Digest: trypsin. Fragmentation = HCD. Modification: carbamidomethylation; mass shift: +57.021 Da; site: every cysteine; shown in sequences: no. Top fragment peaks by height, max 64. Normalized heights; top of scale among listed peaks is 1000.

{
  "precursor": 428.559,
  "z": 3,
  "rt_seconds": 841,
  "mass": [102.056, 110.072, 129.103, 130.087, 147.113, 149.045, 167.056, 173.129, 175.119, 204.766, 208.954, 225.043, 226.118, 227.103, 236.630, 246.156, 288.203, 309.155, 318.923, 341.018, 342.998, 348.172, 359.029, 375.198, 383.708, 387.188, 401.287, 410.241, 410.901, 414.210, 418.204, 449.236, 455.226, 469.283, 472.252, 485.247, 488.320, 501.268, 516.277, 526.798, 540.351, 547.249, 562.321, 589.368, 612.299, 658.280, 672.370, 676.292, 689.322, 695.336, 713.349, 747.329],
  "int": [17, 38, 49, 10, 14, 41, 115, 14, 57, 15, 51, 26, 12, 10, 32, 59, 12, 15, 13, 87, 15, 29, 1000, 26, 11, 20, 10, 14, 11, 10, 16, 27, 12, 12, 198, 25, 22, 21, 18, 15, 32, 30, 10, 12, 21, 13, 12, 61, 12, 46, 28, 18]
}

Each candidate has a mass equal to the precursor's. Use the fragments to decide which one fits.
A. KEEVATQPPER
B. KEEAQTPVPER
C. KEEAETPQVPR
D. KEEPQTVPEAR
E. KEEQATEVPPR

Answer: D, KEEPQTVPEAR. b and y ions that find a matching peak: 3 for A, 3 for B, 3 for C, 9 for D and 3 for E.

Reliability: firm, 99%
Marked peaks: Imm-E = 102.056; y1 = 175.119; y4^2 = 236.630; y2 = 246.156; b6-H2O^2 = 348.172; y3 = 375.198; b3 = 387.188; y4-NH3 = 455.226; y4 = 472.252; b5 = 612.299; y6 = 672.370; b6-H2O = 695.336; b6 = 713.349